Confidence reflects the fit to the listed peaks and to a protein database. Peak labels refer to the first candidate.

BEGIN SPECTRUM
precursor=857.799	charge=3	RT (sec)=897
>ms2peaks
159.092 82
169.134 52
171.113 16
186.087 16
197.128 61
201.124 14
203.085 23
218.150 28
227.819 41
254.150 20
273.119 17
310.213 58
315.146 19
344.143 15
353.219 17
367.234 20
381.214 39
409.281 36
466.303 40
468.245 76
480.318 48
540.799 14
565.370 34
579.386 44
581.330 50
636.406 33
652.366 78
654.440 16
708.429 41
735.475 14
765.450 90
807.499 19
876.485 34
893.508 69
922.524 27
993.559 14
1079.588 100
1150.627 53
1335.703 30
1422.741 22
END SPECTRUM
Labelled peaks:
  1079.588 y9
  765.450 y7
  159.092 Imm-W
  652.366 y6
  468.245 y4
  893.508 y8
  197.128 internal VP
  310.213 internal PVL
  1150.627 y10
  169.134 internal VP-CO
  581.330 y5
  480.318 internal PVLVA
  579.386 internal PVLVAV
  466.303 b5
  381.214 y3
  409.281 internal VPVL
  876.485 y8-NH3
  565.370 b6
  636.406 b7
  1335.703 y12
  218.150 y2
  1422.741 y13
  254.150 b3
  315.146 internal WQ
  353.219 b4
  273.119 internal SGQ
  171.113 internal VA
  186.087 internal GQ
  344.143 internal EVD
  201.124 y2-NH3
  735.475 b8
Potential peptides:
- GVPVLVAVEVDASGQAWQLALSYAK (99%)
PTMs: none | Elemental formula: C118H187N29O35 | Calculated monoisotopic mass: 2570.3744 Da | Matched intensity: 86% | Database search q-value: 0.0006

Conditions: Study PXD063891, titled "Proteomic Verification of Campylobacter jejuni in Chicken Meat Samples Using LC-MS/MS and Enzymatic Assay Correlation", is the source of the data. Recorded for this sample: material: bacterial colonies isolated from retail chicken meat; medium: selective agar, microaerobic, 37 °C; extract: whole-cell lysate, in-gel trypsin digest. Digestion enzyme: trypsin. Measurements were performed with Orbitrap Exploris 240 as the instrument.